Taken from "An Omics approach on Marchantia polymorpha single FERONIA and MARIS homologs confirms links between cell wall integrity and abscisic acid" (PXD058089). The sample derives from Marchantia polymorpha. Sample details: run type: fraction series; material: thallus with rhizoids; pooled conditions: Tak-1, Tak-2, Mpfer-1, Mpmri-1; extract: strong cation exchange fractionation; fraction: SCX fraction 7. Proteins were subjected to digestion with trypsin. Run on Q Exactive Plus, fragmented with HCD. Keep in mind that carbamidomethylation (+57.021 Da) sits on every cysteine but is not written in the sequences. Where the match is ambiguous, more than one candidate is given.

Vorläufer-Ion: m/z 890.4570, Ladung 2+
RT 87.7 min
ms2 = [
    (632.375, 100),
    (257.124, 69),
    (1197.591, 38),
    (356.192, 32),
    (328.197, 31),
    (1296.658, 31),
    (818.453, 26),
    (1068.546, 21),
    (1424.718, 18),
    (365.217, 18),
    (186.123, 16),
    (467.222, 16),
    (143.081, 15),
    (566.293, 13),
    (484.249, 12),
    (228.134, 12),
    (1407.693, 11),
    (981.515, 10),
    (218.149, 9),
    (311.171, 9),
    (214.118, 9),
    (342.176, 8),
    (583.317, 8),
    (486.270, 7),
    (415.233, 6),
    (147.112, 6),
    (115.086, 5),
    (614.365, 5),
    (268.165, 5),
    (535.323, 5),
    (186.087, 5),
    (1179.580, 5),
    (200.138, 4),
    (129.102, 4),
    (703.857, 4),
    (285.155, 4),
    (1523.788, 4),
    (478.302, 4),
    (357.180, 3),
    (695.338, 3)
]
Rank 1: AANVQVESYWPGLFAK
Confidence in the match: 0.99
Modified residues: none | Calculated mass: 1778.8992 Da | Precursor mass error: +0.2 ppm | Explained intensity: 97% | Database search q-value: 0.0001 | Residues whose order the peaks leave open: none
Peak labels:
- a2, 115.086
- y1-H2O, 129.102
- b2, 143.081
- y1, 147.112
- AN internal, 186.087
- NV-CO internal, 186.123
- y2-H2O, 200.138
- NV internal, 214.118
- y2, 218.149
- VQ internal, 228.134
- b3, 257.124
- PGL internal, 268.165
- ANV internal, 285.155
- a4, 328.197
- NVQ internal, 342.176
- b4, 356.192
- y3, 365.217
- PGLF internal, 415.233
- b5-NH3, 467.222
- y4, 478.302
- b5, 484.249
- PGLFA internal, 486.270
- y5, 535.323
- b6-NH3, 566.293
- b6, 583.317
- y6, 632.375
- b7-NH3, 695.338
- y12-H2O 2+, 703.857
- y7, 818.453
- y8, 981.515
- y9, 1068.546
- y10-H2O, 1179.580
- y10, 1197.591
- y11, 1296.658
- y12-NH3, 1407.693
- y12, 1424.718
- y13, 1523.788